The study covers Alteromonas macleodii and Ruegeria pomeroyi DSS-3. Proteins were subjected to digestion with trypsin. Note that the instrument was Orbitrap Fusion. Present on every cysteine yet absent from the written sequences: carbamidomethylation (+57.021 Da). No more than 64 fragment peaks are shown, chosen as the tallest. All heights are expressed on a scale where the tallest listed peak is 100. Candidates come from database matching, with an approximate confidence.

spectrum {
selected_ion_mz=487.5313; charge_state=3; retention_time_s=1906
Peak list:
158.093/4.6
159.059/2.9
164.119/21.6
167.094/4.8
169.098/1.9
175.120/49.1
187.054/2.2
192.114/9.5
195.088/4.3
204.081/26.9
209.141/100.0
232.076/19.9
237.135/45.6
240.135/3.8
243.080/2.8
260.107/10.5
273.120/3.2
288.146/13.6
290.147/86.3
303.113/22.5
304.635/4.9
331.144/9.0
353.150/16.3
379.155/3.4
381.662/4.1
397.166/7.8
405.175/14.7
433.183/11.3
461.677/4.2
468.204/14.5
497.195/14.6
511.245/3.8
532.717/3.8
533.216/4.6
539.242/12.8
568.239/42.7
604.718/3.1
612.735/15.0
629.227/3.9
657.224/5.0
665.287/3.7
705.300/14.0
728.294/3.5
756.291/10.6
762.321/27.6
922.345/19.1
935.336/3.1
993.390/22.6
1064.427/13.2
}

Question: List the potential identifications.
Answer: HVCAACGHYDDR
Probability: 99%

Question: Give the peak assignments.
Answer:
m/z 158.093: y1-NH3
m/z 167.094: int(GH-CO)
m/z 175.120: y1
m/z 195.088: int(GH)
m/z 204.081: int(CA-CO)
m/z 209.141: a2
m/z 232.076: int(CA)
m/z 237.135: b2
m/z 260.107: int(VC)
m/z 273.120: y2-NH3
m/z 290.147: y2
m/z 303.113: int(CAA)
m/z 331.144: int(VCA)
m/z 353.150: y5^2+
m/z 379.155: b3-H2O
m/z 381.662: y6^2+
m/z 397.166: b3
m/z 405.175: y3
m/z 461.677: y7^2+
m/z 468.204: b4
m/z 497.195: y8^2+
m/z 511.245: a5
m/z 532.717: y9^2+
m/z 533.216: y9^2+ iso1
m/z 539.242: b5
m/z 568.239: y4
m/z 612.735: y10^2+
m/z 705.300: y5
m/z 756.291: b7
m/z 762.321: y6
m/z 922.345: y7
m/z 993.390: y8
m/z 1064.427: y9

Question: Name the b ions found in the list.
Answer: b2, b3, b4, b5 and b7.

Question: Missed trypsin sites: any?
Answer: No site was missed.

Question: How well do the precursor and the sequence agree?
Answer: Compared with the calculated m/z (487.5313), the error amounts to 0.0 ppm.

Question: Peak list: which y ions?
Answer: y1, y2, y3, y4, y5, y6, y7, y8, y9 and y10.